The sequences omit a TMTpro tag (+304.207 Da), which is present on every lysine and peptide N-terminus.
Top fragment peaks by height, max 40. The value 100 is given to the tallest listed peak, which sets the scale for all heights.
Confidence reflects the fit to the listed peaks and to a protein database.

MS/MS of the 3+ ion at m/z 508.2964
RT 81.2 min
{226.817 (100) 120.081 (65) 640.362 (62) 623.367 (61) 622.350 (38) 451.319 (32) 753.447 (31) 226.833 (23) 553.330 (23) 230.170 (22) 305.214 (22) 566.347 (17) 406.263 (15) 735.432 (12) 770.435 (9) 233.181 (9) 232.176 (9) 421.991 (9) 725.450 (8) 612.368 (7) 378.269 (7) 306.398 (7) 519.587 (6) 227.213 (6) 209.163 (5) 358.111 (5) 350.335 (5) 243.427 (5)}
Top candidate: TFSLFGDK
Conf.: 99%
Modified residues: only the fixed ones | Chemical formula: C59[13C]14H113N11[15N]4O19 | Precursor error: -1.0 ppm | Share of listed intensity explained: 66% | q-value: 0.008 | Measured neutral mass: 1521.867 Da
Assigned peaks: 120.081 (F immonium) | 305.214 (intact tag) | 378.269 (a1) | 406.263 (b1) | 451.319 (y1) | 553.330 (b2) | 566.347 (y2) | 612.368 (a3) | 622.350 (b3-H2O) | 623.367 (y3) | 640.362 (b3) | 725.450 (a4) | 735.432 (b4-H2O) | 753.447 (b4) | 770.435 (y4)

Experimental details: The proteins were cleaved with trypsin. Spectra were acquired on Orbitrap Fusion Lumos.